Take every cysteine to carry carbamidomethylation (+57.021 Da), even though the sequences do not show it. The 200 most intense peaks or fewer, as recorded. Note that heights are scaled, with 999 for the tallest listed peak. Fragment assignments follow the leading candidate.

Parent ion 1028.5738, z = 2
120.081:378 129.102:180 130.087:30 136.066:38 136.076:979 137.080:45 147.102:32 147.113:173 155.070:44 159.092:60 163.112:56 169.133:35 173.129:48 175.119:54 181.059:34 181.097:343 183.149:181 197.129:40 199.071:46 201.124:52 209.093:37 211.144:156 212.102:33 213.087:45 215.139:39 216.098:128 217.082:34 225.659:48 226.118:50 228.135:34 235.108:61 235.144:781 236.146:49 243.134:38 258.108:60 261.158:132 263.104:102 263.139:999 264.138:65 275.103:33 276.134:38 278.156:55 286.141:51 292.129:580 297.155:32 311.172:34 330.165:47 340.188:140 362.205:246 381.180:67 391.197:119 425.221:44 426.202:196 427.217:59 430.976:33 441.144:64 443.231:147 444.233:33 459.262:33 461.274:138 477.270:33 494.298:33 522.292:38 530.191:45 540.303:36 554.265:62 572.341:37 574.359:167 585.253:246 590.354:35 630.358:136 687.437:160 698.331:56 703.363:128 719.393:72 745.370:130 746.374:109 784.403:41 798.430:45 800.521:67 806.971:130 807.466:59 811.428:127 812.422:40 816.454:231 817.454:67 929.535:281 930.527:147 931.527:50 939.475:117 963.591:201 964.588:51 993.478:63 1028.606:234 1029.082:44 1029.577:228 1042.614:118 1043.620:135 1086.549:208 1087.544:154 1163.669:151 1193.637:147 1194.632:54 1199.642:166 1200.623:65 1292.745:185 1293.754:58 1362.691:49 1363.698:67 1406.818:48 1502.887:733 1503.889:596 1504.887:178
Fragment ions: 147.113 [y1+ +K], 261.158 [y2+ +N], 362.205 [y3+ +T], 461.274 [y4+ +V], 574.359 [y5+ +L], 687.437 [y6+ +L], 800.521 [y7+ +L], 963.591 [y8+ +Y], 1292.745 [y11+ +ESL], 1502.887 [y13+ +PI], 263.139 [b2+ +YV], 426.202 [b3+ +Y], 554.265 [b4+ +Q], 129.102 [y1-H2O+], 130.087 [y1-NH3+], 806.971 [y14-H2O++], 235.144 [a2+], 173.129 [internal-SL-CO], 183.149 [internal-PI-CO], 199.071 [internal-ES-H2O], 201.124 [internal-SL], 211.144 [internal-PI], 215.139 [internal-IE-CO], 216.098 [internal-TN], 217.082 [internal-ES], 226.118 [internal-QP], 243.134 [internal-IE], 292.129 [internal-YQ], 330.165 [internal-IES], 340.188 [internal-PIE], 391.197 [internal-VYQ], 427.217 [internal-PIES], 477.270 [internal-SLYL], 540.303 [internal-PIESL], 703.363 [internal-PIESLY], 136.076 [Y immonium], 137.080 [Y immonium isotope], 236.146 [a2+ isotope], 807.466 [y14-H2O++ isotope], 964.588 [y8+ isotope], 1293.754 [y11+ isotope], 1503.889 [y13+ isotope], 1504.887 [y13+ 2nd isotope]
Suggested sequence: YVYQPIESLYLLLVTNK
Probability: 0.99
Modifications: none; Mass error: +1.9 ppm; Explained intensity: 58%; Backbone bonds with an ion: 12 of 16; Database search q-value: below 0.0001; Order taken from the database: Y1-V2, P5-I6, E7-L9

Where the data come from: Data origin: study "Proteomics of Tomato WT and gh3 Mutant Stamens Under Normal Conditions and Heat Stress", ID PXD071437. Sampled organism(s): Solanum lycopersicum. Conditions of this sample: strain: Micro-Tom; material: stamens from 10 mm floral buds. The protease used was trypsin. Recorded on Q Exactive.